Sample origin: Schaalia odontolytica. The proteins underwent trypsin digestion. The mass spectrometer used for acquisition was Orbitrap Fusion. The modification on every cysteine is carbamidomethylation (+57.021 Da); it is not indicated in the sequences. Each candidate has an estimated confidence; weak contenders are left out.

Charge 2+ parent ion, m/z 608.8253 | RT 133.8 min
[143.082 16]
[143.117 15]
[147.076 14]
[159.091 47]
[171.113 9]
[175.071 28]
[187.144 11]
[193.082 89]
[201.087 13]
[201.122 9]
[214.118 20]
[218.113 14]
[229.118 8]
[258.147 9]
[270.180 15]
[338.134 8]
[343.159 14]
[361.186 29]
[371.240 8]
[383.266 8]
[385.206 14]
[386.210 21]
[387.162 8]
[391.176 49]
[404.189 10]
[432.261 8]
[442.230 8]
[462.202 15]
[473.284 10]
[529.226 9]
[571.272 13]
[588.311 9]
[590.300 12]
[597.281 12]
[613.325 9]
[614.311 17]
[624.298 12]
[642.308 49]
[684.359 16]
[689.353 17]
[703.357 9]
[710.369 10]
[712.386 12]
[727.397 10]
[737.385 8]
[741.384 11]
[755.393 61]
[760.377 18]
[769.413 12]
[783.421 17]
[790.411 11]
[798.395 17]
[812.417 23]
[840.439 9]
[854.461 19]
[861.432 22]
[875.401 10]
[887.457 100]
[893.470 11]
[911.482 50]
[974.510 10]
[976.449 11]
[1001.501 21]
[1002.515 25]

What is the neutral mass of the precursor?
1215.636 Da; that is (m/z − 1.00728) times 2.

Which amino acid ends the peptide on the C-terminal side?
S, serine.

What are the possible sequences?
AAAEEGLLVGISS
Probability correct: 0.99

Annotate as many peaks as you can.
193.082 y2, 755.393 b8, 911.482 b10, 642.308 b7, 175.071 y2-H2O, 214.118 b3, 854.461 b9, 614.311 a7, 143.082 b2, 270.180 int. LVG, 343.159 b4, 624.298 b7-H2O, 893.470 b10-H2O, 727.397 a8, 258.147 int. GIS, 529.226 b6, 737.385 b8-H2O, 383.266 int. GLLV

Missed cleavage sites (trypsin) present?
No missed sites.

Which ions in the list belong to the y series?
y2.